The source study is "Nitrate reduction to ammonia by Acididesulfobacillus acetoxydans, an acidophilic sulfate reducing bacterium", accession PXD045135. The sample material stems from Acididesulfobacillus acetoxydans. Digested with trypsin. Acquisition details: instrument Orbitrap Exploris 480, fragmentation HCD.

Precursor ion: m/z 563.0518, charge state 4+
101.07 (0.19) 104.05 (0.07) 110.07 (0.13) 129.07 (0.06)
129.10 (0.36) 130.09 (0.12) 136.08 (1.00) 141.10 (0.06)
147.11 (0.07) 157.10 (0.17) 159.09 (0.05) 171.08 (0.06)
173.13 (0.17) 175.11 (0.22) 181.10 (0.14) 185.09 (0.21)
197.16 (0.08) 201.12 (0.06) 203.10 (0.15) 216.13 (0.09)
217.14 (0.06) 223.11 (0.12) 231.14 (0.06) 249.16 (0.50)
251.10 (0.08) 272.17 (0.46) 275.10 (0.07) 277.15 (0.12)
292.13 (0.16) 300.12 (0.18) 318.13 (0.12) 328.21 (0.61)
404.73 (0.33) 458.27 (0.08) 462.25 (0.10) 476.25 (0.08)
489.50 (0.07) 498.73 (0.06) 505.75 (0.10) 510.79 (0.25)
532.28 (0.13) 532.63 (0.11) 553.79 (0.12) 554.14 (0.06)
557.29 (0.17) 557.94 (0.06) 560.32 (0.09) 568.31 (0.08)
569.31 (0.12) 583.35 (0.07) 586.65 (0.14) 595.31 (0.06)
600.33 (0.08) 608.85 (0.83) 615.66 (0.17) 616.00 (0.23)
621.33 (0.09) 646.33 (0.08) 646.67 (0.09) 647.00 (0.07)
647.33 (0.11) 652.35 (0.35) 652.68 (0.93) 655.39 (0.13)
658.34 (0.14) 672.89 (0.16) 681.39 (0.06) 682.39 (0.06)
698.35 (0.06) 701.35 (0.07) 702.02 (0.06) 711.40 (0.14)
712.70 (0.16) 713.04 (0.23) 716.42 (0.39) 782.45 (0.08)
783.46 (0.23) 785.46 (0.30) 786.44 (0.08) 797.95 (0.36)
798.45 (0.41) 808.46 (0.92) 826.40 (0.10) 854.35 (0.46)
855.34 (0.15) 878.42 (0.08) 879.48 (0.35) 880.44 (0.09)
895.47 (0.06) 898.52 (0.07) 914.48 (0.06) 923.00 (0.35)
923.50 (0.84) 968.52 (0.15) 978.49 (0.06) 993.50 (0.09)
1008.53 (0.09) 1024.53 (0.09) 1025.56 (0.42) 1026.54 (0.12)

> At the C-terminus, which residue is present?
Arginine, written R.

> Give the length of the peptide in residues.
Length: 18 residues.

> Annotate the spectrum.
y_2 +PR (272.17), y_5 +QRV (655.39), y_5(2+) (328.21), y_8(2+) +HLD (510.79), y_9(2+) +V (560.32), y_10(2+) +P (608.85), y_11(2+) +K (672.89), y_12(2+) +S (716.42), y_13(2+) +Y (797.95), y_14(2+) +Y (879.48), y_14(3+) (586.65), y_15(2+) +S (923.00), y_15(3+) (615.66), y_16(3+) +Q (658.34), y_17(3+) +Y (712.70), b_2 +IY (277.15), b_13(3+) (532.28), y_10-NH3(2+) (600.33), y_15-NH3(2+) (914.48), y_16-NH3(2+) (978.49), a_2 (249.16), int. YSKP (476.25), imm Q (101.07), imm H (110.07), imm Y (136.08), y_15(3+) 13C (616.00), y_13(2+) 13C (798.45)

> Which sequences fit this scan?
IYQSYYSKPVHLDQRVPR
Estimated confidence: 0.99

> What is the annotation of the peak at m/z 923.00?
The peak at m/z 923.00 is the ion y_15(2+), which here means the last 15 residues (SYYSKPVHLDQRVPR), charge 2+.

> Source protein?
Peptidase M29 aminopeptidase II (DEACI_1959, A0A8S0W925), residues 113 to 130.